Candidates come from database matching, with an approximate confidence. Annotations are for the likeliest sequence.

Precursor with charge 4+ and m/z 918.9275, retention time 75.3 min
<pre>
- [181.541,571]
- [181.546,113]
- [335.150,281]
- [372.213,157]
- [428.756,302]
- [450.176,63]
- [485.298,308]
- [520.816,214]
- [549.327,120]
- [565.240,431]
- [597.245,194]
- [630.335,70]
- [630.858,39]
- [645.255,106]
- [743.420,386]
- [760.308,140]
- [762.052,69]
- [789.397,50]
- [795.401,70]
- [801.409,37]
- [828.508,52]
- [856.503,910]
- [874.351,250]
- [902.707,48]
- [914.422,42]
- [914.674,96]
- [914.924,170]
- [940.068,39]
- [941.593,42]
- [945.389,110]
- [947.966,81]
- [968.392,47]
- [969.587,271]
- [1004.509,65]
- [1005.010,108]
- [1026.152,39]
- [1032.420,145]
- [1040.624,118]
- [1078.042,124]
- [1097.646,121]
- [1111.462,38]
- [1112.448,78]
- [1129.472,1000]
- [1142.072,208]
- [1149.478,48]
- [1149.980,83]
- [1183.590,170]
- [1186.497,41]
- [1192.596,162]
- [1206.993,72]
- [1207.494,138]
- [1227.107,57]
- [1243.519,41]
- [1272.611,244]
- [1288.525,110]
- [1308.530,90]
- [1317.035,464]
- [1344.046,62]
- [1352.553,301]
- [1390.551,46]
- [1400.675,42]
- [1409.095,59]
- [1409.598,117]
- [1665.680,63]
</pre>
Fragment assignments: 335.150 is y2 | 450.176 is y3 | 597.245 is y4 | 760.308 is y5 | 874.351 is y6 | 945.389 is y7 | 1032.420 is y8 | 1129.472 is y9 | 565.240 is y9(2+) | 645.255 is y10(2+) | 1390.551 is y11 | 1665.680 is y13 | 1149.478 is y19(2+) | 1206.993 is y20(2+) | 1288.525 is y21(2+) | 1317.035 is y22(2+) | 1352.553 is y23(2+) | 1409.095 is y24(2+) | 630.335 is b6 | 743.420 is b7 | 372.213 is b7(2+) | 856.503 is b8 | 428.756 is b8(2+) | 969.587 is b9 | 485.298 is b9(2+) | 1040.624 is b10 | 520.816 is b10(2+) | 1097.646 is b11 | 549.327 is b11(2+) | 630.858 is b12(2+) | 947.966 is b18(2+) | 1004.509 is b19(2+) | 1078.042 is b20(2+) | 1142.072 is b21(2+) | 1192.596 is b22(2+) | 795.401 is b22(3+) | 1272.611 is b23(2+) | 1026.152 is b28(3+) | 1111.462 is y9-H2O | 1112.448 is y9-NH3 | 1308.530 is y22-NH3(2+) | 1344.046 is y23-NH3(2+) | 1183.590 is b22-H2O(2+) | 828.508 is a8 | 941.593 is a9 | 914.422 is precursor-H2O(4+) | 914.674 is precursor-NH3(4+) | 914.924 is precursor-NH3(4+) iso1 | 1005.010 is b19(2+) iso1 | 1149.980 is y19(2+) iso1 | 1207.494 is y20(2+) iso1 | 1409.598 is y24(2+) iso1
Top candidate: RPYGVGLLIAGYDD[Dehydrated]MGPHIFQTC[Carbamidomethyl]PSANYFDC[Carbamidomethyl]R - 75%; or RPYGVGLLIAGYD[Dehydrated]DMGPHIFQTC[Carbamidomethyl]PSANYFDC[Carbamidomethyl]R - 10%
Localization is not certain.
Protein's organism: Homo sapiens

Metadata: Species of origin: Homo sapiens. The sample: strain: HCT116; material: cells; genotype: RPN11 biotin-TEV tagged knock-in; treatment: in situ SDA UV crosslinking. Digested with trypsin. Spectrometer: Orbitrap Eclipse.